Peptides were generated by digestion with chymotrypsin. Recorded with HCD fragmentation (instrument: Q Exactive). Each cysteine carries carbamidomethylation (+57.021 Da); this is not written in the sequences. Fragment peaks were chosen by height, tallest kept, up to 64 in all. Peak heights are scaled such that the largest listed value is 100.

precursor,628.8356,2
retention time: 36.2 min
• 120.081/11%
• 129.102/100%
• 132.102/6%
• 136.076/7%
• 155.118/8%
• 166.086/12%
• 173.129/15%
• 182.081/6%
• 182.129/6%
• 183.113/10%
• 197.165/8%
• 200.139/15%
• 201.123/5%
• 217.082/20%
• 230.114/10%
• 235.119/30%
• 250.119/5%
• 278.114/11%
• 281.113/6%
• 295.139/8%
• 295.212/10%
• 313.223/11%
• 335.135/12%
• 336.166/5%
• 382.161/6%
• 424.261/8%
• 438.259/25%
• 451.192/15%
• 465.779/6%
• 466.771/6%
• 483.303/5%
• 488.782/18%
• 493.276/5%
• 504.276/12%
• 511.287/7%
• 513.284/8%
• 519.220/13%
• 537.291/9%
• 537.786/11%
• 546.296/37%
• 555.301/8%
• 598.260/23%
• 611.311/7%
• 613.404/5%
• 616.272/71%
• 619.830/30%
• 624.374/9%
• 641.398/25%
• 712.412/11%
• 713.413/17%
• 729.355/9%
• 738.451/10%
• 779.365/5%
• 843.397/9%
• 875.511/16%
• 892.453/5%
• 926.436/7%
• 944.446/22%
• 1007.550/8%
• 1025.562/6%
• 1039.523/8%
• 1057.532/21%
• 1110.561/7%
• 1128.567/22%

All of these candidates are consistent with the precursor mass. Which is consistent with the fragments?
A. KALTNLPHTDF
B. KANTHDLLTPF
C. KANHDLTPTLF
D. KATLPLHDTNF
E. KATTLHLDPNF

Option: A; peptide: KALTNLPHTDF. For the b and y ions, the match counts are 18 for A, 5 for B, 5 for C, 6 for D and 5 for E.

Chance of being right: 99%
Fragment ions:
| m/z | ion |
|---|---|
| 166.086 | y1 +F |
| 281.113 | y2 +D |
| 382.161 | y3 +T |
| 519.220 | y4 +H |
| 616.272 | y5 +P |
| 729.355 | y6 +L |
| 843.397 | y7 +N |
| 944.446 | y8 +T |
| 1057.532 | y9 +L |
| 1128.567 | y10 +A |
| 200.139 | b2 +KA |
| 313.223 | b3 +L |
| 641.398 | b6 +TNL |
| 738.451 | b7 +P |
| 875.511 | b8 +H |
| 438.259 | b8++ |
| 488.782 | b9++ +T |
| 546.296 | b10++ +D |
| 598.260 | y5-H2O |
| 926.436 | y8-H2O |
| 1039.523 | y9-H2O |
| 1110.561 | y10-H2O |
| 182.129 | b2-H2O |
| 183.113 | b2-NH3 |
| 295.212 | b3-H2O |
| 511.287 | b5-NH3 |
| 624.374 | b6-NH3 |
| 537.291 | b10-H2O++ |
| 537.786 | b10-NH3++ |
| 613.404 | a6 |
| 619.830 | parent-H2O++ |
| 217.082 | int TD |
| 235.119 | int PH |
| 336.166 | int PHT |
| 451.192 | int PHTD |
| 120.081 | Imm-F |